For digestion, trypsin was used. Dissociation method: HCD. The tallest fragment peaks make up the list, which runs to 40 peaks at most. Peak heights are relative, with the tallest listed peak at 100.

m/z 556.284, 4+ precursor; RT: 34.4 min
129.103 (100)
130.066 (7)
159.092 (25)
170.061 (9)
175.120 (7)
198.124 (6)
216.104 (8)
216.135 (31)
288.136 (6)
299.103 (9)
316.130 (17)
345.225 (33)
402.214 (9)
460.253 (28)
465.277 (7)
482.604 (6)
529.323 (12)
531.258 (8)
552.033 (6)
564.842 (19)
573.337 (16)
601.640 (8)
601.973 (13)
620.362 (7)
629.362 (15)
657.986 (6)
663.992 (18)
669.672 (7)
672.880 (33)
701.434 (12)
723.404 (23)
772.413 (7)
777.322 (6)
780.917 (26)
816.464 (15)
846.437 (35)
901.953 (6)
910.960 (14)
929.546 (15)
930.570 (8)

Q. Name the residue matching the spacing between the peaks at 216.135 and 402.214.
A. The gap is 186.079, which matches tryptophan (W), residue mass 186.079.

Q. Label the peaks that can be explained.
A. [(175.120, "y(1) +R"), (345.225, "y(3) +GL"), (460.253, "y(4) +D"), (573.337, "y(5) +L"), (701.434, "y(6) +K"), (816.464, "y(7) +D"), (929.546, "y(8) +L"), (465.277, "y(8)^2+"), (529.323, "y(9)^2+ +K"), (564.842, "y(10)^2+ +A"), (629.362, "y(11)^2+ +E"), (672.880, "y(12)^2+ +S"), (723.404, "y(13)^2+ +T"), (482.604, "y(13)^3+"), (780.917, "y(14)^2+ +D"), (846.437, "y(15)^2+ +M"), (910.960, "y(16)^2+ +E"), (669.672, "y(17)^3+ +W"), (216.135, "b(2) +SK"), (402.214, "b(3) +W"), (531.258, "b(4) +E"), (777.322, "b(6) +MD"), (620.362, "y(11)-H2O^2+"), (901.953, "y(16)-H2O^2+"), (198.124, "b(2)-H2O"), (552.033, "precursor-NH3^4+"), (288.136, "internal WE-CO"), (316.130, "internal WE"), (159.092, "W immonium")]

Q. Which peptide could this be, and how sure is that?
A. SKWEMDTSEAKLDKLDGLR (prob. 99%)

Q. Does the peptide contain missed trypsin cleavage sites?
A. The missed-cleavage count is 3, with no cut after K2, K11 and K14.

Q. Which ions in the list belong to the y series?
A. y1, y3, y4, y5, y6, y7, y8, y9, y10, y11, y12, y13, y14, y15, y16 and y17.